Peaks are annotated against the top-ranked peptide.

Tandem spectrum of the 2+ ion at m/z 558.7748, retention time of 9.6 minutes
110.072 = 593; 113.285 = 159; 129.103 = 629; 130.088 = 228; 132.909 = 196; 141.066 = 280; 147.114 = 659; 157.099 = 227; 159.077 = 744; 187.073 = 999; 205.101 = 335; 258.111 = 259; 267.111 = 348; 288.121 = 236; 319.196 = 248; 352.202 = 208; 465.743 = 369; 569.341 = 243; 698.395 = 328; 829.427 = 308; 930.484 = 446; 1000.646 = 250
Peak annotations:
ion	m/z
imm. H	110.072
y1-18	129.103
y1-17	130.088
y1	147.114
a2	159.077
b2	187.073
EH internal	267.111
b3	288.121
y3	319.196
y8(2+)	465.743
y5	569.341
y6	698.395
y7	829.427
y8	930.484
Peptide: GETMEHIATK
Reliability: very high, 99%
Next best: -
Modifications: none
Elemental formula: C46H77N13O17S
Calculated mass: 1115.5281 Da
Mass error: +6.2 ppm
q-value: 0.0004
Source protein: Mitochondrial import inner membrane translocase subunit TIM44 (TIM44, Q01852)
Position in protein: 113-122
Protein's organism: Saccharomyces cerevisiae
Observed mass: 1115.535 Da

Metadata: The biological source of the sample is Saccharomyces cerevisiae. Sample details: material: mitochondria; genotype: fmp40 deletion; method: Orbitrap Exploris 480, DDA positive mode. Digestion enzyme: trypsin. These are HCD spectra.